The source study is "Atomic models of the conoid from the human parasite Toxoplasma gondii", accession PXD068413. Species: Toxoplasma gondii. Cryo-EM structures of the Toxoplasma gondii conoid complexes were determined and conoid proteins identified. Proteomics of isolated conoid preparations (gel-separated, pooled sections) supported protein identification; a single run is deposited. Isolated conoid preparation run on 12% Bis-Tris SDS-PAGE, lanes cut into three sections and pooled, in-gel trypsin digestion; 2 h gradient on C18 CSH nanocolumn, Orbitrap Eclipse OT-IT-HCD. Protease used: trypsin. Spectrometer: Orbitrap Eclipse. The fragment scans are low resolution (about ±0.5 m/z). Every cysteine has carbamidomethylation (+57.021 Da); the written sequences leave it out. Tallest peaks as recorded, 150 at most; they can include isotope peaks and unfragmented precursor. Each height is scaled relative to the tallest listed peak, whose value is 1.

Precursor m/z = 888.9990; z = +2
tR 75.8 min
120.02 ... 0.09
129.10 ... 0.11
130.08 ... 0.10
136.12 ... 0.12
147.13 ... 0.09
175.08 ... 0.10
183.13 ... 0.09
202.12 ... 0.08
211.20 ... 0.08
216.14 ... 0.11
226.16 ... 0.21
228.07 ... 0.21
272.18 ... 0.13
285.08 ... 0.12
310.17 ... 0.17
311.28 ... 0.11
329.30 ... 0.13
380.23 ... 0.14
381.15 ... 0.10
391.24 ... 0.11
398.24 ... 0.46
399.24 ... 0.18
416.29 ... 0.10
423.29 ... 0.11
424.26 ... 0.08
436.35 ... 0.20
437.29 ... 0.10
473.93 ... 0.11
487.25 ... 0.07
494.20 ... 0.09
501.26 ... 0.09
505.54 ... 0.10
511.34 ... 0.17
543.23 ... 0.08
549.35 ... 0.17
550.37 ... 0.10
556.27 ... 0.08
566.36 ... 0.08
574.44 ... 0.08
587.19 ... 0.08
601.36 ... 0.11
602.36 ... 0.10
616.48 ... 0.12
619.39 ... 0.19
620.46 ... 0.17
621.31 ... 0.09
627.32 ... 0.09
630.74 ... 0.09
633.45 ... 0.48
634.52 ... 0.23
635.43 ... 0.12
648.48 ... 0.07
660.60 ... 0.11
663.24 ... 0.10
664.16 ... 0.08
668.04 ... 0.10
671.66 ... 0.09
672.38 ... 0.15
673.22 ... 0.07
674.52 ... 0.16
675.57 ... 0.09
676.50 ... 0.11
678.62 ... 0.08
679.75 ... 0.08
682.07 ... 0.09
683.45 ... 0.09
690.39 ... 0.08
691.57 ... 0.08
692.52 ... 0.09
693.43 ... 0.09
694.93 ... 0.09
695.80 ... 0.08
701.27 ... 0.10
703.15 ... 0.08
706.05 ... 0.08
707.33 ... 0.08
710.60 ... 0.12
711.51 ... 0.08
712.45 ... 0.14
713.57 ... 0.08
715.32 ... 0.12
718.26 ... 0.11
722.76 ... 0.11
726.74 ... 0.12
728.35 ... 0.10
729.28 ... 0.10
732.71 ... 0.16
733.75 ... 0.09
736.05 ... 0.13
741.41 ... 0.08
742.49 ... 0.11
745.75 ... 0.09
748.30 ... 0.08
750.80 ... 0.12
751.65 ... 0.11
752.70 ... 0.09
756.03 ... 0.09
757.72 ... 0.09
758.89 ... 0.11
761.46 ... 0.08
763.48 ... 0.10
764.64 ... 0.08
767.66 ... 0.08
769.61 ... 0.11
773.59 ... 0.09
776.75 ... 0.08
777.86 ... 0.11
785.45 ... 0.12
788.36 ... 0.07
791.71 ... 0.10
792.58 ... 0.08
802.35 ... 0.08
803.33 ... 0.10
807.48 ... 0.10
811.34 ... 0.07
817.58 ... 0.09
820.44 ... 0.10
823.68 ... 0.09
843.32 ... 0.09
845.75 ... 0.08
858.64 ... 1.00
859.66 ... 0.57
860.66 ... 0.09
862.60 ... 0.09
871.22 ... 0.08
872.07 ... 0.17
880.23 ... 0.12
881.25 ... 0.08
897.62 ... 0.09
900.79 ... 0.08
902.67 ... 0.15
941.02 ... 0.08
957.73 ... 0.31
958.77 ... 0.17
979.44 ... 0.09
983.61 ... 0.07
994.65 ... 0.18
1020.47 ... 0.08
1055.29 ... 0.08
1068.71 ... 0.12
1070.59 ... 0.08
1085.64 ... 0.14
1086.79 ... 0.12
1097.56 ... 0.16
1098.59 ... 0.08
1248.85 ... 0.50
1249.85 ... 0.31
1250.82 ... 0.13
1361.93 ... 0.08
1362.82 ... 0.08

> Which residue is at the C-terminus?
K (lysine).

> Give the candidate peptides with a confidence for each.
INTSIYQVPQPIIYK
Reliability: 0.99
Alternatives: none

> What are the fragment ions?
136.12 imm. Y | 147.13 y1 | 211.20 b2-NH3 | 228.07 b2 | 310.17 y2 | 329.30 b3 | 398.24 b4-H2O | 416.29 b4 | 423.29 y3 | 511.34 b5-H2O | 633.45 y5 | 634.52 y5 M+1 | 674.52 b6-H2O | 675.57 b6-H2O M+1 | 692.52 b6 | 761.46 y6 | 820.44 b7 | 858.64 y7 | 859.66 y7 M+1 | 880.23 precursor-H2O++ | 957.73 y8 | 958.77 y8 M+1 | 1085.64 y9 | 1086.79 y9 M+1 | 1248.85 y10 | 1249.85 y10 M+1 | 1361.93 y11 | 1362.82 y11 M+1

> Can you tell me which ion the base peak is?
The peak at m/z 858.64 belongs to y7, i.e. the last 7 residues (PQPIIYK), charge 1+.